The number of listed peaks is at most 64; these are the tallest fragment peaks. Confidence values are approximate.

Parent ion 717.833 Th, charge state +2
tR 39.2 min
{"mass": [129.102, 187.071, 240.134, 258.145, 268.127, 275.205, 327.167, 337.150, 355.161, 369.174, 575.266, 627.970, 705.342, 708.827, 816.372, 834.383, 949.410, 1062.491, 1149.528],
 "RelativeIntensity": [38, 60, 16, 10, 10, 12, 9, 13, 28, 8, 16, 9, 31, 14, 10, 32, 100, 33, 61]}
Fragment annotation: y1-H2O (129.10), b2 (187.07), a3 (258.15), b3-H2O (268.13), y2 (275.21), b4-H2O (355.16), y10++ (575.27), y6 (705.34), precursor-H2O++ (708.83), y7-H2O (816.37), y7 (834.38), y8 (949.41), y9 (1062.49), y10 (1149.53)
Match: EGVSLDEGEDEKK (99%)
Calculated mass: 1433.6522 Da; Cleavages seen: 7 of 12; Protein's organism: Chlamydomonas reinhardtii

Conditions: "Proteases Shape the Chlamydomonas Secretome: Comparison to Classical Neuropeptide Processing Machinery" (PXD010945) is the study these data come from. Organism: Chlamydomonas reinhardtii. Sample conditions: material: soluble secretome of mating gametes; extract: SDS-PAGE gel slice, tryptic digest. Protein cleavage by trypsin. These spectra were measured on Orbitrap Fusion.